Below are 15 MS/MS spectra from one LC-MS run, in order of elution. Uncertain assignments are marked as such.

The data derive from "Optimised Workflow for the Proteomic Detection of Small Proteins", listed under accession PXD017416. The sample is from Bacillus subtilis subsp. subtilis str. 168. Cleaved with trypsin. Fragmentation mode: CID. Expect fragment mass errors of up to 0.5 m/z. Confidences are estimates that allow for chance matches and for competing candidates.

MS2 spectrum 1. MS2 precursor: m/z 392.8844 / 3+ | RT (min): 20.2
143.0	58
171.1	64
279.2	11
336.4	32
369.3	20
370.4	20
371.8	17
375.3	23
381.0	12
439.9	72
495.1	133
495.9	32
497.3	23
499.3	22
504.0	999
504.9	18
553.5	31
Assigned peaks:
375.3	y6++
439.9	y7++ +E
504.0	y8++ +Q
553.5	y9++ +V
369.3	y9+++
171.1	b2+ +AV
143.0	a2+
495.1	y8-H2O++ or y8-NH3++
Peptide call: AVQEFDRLAK 85%; or something else 15%
Cleavages seen: 4 of 9 | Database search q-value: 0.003 | Peptide ends: one end was not made by the enzyme

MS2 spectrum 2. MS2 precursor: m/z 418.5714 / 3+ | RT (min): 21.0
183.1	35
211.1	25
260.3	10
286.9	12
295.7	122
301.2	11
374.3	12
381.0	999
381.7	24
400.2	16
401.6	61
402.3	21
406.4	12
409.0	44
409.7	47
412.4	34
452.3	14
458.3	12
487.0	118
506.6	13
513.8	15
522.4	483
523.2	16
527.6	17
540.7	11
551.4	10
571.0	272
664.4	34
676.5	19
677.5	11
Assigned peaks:
295.7	y5++
401.6	y7++ +PD
487.0	y9++ +GI
522.4	y10++ +A
571.0	y11++ +P
381.0	y11+++
211.1	b2+ +LP
664.4	b7+
183.1	a2+
Peptide call: LPAGIPDGTTRR 99%
Cleavages seen: 5 of 11 | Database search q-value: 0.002 | Peptide ends: one end was not made by the enzyme

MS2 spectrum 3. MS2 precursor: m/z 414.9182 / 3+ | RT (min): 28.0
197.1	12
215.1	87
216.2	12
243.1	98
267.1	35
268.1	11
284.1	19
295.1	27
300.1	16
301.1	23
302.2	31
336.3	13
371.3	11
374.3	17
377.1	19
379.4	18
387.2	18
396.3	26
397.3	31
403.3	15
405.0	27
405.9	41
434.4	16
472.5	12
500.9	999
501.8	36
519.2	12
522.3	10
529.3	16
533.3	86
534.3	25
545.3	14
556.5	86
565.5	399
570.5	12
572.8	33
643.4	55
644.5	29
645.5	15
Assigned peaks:
500.9	y9++
565.5	y10++ +E
243.1	b2+ +LE
556.5	y10-H2O++
215.1	a2+
Peptide call: LEGSVIVERLK 99%
Cleavages seen: 2 of 10 | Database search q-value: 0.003 | Peptide ends: one end was not made by the enzyme

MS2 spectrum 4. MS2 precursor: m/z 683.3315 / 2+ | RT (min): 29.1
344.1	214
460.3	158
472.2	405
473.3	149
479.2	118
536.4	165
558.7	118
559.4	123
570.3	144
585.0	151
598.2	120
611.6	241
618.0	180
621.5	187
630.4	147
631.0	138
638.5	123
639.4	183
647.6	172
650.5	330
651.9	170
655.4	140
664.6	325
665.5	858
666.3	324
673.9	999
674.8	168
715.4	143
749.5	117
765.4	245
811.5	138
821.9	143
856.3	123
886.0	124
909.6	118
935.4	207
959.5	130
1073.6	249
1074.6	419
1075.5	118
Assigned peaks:
460.3	y4+
559.4	y5+ +V
959.5	y9+
1074.6	y10+ +D
673.9	parent-H2O++
1075.5	y10+ isotope
Peptide call: YQDGDQ(deam)VVEIAK 45%; or something else 55%

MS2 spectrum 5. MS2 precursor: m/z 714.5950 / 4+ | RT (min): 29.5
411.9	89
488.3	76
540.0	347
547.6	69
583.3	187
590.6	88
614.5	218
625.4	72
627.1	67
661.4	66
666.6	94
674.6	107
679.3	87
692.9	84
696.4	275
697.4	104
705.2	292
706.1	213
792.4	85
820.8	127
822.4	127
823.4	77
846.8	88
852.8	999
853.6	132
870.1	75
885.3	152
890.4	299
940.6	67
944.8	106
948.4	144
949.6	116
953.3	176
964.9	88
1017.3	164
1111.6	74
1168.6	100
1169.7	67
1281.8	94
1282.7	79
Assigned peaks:
820.8	y14++
547.6	y14+++
885.3	y15++ +E
852.8	y22+++
953.3	b16++
1017.3	b17++ +K
792.4	b20+++ +PED
940.6	b8-NH3+
Peptide call: WITERGDVEEYEGRAIKPEDN(deam)GYK 65%; or WITERGDVEEYEGRAIKPEDNGYK selected as M+1 20%

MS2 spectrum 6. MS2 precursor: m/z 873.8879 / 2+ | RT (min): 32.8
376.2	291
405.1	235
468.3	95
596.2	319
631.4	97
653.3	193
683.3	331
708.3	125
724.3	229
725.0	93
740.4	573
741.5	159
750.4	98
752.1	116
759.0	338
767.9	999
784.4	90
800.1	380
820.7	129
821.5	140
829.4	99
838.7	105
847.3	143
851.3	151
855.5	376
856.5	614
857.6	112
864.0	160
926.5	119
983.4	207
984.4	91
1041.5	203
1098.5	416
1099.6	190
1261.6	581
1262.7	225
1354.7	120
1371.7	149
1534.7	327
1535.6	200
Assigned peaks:
376.2	y3+ +SNR
596.2	y5+ +GY
683.3	y6+ +S
983.4	y8+ +NE(cam)
1098.5	y9+ +D
1261.6	y10+ +Y
724.3	y11++ +W
1534.7	y12+ +S
767.9	y12++
1371.7	b11+
759.0	y12-H2O++
468.3	b4-H2O+
631.4	b5-H2O+
1354.7	b11-NH3+
984.4	y8+ isotope
1099.6	y9+ isotope
1262.7	y10+ isotope
1535.6	y12+ isotope
Peptide call: VISWYDNE(cam)SGYSNR 50%; or VISWYD(cam)NESGYSNR 10%; or something else 40%

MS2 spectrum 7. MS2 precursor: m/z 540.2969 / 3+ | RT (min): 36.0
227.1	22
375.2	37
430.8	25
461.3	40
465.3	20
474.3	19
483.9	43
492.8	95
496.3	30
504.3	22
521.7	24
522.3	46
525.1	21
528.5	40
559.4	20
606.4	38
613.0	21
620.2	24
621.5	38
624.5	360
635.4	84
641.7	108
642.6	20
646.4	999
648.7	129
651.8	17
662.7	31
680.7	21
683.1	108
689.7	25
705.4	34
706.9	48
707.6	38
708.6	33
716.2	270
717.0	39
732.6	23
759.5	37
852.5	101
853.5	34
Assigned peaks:
559.4	y5+
492.8	y9++
522.3	b5+
635.4	b6+ +L
430.8	b8++ +PQ
375.2	b4-H2O+
504.3	b5-H2O+
Peptide call: THGPELPQSIELIGK 90%
Cleavages seen: 4 of 14 | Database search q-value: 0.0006 | Peptide ends: one end was not made by the enzyme

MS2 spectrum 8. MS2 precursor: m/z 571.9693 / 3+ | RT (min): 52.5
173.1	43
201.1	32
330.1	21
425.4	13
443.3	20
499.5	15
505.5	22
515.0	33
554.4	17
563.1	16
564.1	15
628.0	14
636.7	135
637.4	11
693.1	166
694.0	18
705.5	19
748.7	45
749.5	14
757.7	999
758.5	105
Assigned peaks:
515.0	y8++
636.7	y10++ +QN(deam)
693.1	y11++ +I
757.7	y12++ +E
505.5	y12+++
201.1	b2+ +SI
330.1	b3+ +E
173.1	a2+
Peptide call: SIEIQN(deam)GNFLRFFK 65%; or SIEIQ(deam)NGNFLRFFK 15%; or SIEIQNGN(deam)FLRFFK 5%

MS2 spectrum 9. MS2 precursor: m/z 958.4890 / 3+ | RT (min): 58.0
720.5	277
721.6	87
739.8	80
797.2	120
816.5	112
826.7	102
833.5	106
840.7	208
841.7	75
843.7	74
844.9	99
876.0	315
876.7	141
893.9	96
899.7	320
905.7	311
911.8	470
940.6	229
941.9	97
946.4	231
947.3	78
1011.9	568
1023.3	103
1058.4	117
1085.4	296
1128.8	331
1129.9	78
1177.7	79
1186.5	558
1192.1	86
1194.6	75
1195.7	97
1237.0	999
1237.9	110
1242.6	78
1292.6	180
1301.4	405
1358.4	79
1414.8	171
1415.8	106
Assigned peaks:
797.2	y14++
840.7	y15++ +S
876.0	y16++ +A
911.8	y17++ +A
1011.9	y19++ +LS
1085.4	y20++ +F
1128.8	y21++ +S
1186.5	y22++ +D
1237.0	y23++ +T
1301.4	y24++ +E
905.7	y25+++ +L
893.9	b17++
Peptide call: ASLETDSFLSAASFQETTRVLTDAAIK selected as M+1 35%; or ASLETDSFLSAASFQ(deam)ETTRVLTDAAIK 35%; or something else 30%

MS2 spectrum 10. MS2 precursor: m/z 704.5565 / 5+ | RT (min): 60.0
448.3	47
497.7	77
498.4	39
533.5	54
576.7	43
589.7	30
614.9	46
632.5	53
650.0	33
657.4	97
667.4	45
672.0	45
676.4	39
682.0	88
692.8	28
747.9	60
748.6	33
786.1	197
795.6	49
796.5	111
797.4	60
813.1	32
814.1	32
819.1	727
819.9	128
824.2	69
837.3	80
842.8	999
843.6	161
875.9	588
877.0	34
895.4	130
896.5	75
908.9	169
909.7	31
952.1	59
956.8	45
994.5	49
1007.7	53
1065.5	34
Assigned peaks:
786.1	y21+++
819.1	y22+++ +V
842.8	y23+++ +A
908.9	y25+++ +VV
667.4	b6+
796.5	b7+ +E
895.4	b8+ +V
994.5	b9+ +V
1065.5	b10+ +A
797.4	b7+ isotope
896.5	b8+ isotope
Peptide call: LNNPEVEVVAVNDLTDANMLAHLLQYDSVHGK 90%
Cleavages seen: 6 of 31 | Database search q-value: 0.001 | Peptide ends: one end was not made by the enzyme

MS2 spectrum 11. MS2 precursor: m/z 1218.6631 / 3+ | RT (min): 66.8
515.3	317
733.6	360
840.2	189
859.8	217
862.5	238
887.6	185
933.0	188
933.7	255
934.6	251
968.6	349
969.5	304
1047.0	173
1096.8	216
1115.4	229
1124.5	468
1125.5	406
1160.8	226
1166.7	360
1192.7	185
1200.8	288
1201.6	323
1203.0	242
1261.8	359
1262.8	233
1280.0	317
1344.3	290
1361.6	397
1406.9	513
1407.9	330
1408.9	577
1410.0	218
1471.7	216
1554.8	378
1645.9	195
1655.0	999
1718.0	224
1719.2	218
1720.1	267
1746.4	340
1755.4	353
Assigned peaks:
733.6	y7+
862.5	y8+ +E
933.7	y9+ +A
1160.8	y11+ +NL
1261.8	y12+ +T
1408.9	y13+ +F
1718.0	y16+ +PIV
859.8	y16++
1124.5	y21++
1096.8	b10+
1406.9	b13+ +PNV
1115.4	y21-H2O++
968.6	b9+ or b18++
1262.8	y12+ isotope
1407.9	b13+ isotope
1410.0	y13+ isotope
1719.2	y16+ isotope
Peptide call: LLEVDLDAVKPNVPSLMTPIVFTNLAEGETVSIK selected as M+1 35%; or LLEVDLDAVKPN(deam)VPSLMTPIVFTNLAEGETVSIK 25%; or LLEVDLDAVKPNVPSLMTPIVFTN(deam)LAEGETVSIK 5%; or something else 35%

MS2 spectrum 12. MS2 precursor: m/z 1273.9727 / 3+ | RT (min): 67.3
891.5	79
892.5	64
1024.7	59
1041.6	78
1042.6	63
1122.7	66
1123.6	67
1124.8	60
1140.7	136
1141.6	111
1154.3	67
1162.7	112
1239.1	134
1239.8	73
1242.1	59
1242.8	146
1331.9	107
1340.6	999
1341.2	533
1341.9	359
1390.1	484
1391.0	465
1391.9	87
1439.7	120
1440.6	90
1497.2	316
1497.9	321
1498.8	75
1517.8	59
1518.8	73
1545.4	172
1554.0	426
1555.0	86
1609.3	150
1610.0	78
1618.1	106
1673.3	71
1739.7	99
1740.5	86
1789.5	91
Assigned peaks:
891.5	y7+
1162.7	y10+ +TAV
1242.8	y21++
1340.6	y23++ +PV
1390.1	y24++ +V
1439.7	y25++ +V
1497.2	y26++ +D
1554.0	y27++ +I
1618.1	y28++ +Q
1739.7	y30++ +DQ
1041.6	b9+
1140.7	b10+ +V
1331.9	y23-H2O++
1122.7	b10-H2O+
1123.6	b10-NH3+
1609.3	y28-NH3++ or y28-H2O++
1042.6	b9+ isotope
Peptide call: TQIDQQIDVVPVSDFTQ(deam)YDHVLDTAVSFNWIPK 55%; or TQIDQQIDVVPVSDFTQYDHVLDTAVSFN(deam)WIPK 15%; or something else 30%

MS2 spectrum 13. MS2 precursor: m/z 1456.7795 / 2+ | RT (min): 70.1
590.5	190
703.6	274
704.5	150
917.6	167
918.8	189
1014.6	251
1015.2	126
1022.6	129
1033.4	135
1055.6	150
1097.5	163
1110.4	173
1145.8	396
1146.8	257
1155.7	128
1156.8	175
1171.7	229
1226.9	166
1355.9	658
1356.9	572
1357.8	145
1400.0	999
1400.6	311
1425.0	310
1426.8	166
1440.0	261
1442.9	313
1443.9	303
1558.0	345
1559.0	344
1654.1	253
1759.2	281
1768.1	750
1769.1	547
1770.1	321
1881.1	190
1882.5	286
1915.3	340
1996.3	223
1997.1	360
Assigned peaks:
590.5	y5+
703.6	y6+ +I
917.6	y8+ +TI
1145.8	y10+ +ID
1558.0	y14+
1155.7	b11+
1355.9	b13+ +TV
1442.9	b14+ +S
1768.1	b17+ +PLD
1881.1	b18+ +I
1996.3	b19+ +D
1014.6	y18++ or y9-H2O+
704.5	y6+ isotope
1146.8	y10+ isotope
1356.9	b13+ isotope
1443.9	b14+ isotope
1559.0	y14+ isotope
1769.1	b17+ isotope
Peptide call: DGISAEVVDLRTVSPLDIDTIIASVE(cam)K 35%; or something else 65%

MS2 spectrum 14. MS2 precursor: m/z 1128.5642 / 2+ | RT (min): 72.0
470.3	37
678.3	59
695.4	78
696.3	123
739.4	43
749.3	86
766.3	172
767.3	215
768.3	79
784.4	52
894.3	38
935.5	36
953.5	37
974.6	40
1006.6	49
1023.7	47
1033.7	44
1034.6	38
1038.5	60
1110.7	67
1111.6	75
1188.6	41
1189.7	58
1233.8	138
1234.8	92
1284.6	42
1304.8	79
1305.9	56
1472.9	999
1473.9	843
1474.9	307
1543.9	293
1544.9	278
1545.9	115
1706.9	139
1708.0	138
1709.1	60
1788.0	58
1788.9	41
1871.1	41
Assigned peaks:
1033.7	y9+
1233.8	y11+ +SL
1304.8	y12+ +A
1472.9	y14+ +PA
1543.9	y15+ +A
1706.9	y16+ +Y
784.4	b8+
1023.7	b11+ +PAA
1110.7	b12+ +S
695.4	b7-H2O+
696.3	b7-NH3+
766.3	b8-H2O+
767.3	b8-NH3+
935.5	b10-NH3+
1006.6	b11-NH3+
768.3	b8-NH3+ isotope
1234.8	y11+ isotope
1305.9	y12+ isotope
1473.9	y14+ isotope
1544.9	y15+ isotope
1708.0	y16+ isotope
Peptide call: GNGSAYYAPAASLTEMVEAILK 90%
Cleavages seen: 7 of 21 | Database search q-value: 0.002 | Peptide ends: one end was not made by the enzyme

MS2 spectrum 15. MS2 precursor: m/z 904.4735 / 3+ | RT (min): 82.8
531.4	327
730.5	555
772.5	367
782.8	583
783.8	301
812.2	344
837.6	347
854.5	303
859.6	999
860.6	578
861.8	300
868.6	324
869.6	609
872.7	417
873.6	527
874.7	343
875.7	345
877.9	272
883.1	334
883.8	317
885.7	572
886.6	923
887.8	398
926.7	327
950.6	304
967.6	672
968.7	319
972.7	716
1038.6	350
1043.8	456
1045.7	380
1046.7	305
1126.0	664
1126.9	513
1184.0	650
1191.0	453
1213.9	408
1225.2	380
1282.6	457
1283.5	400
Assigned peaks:
531.4	y5+
730.5	y7+ +AQ
859.6	y8+ +E
972.7	y9+ +I
1043.8	y10+ +A
1213.9	y12+ +GL
872.7	y18++
1184.0	y24++
854.5	b8+
967.6	b9+ +I
1038.6	b10+ +A
926.7	b19++
1191.0	b24++
860.6	y8+ isotope
968.7	b9+ isotope
Peptide call: NETPDALLIASGSEVGLAIEAQAELAK selected as M+1 85%; or something else 15%
Cleavages seen: 11 of 26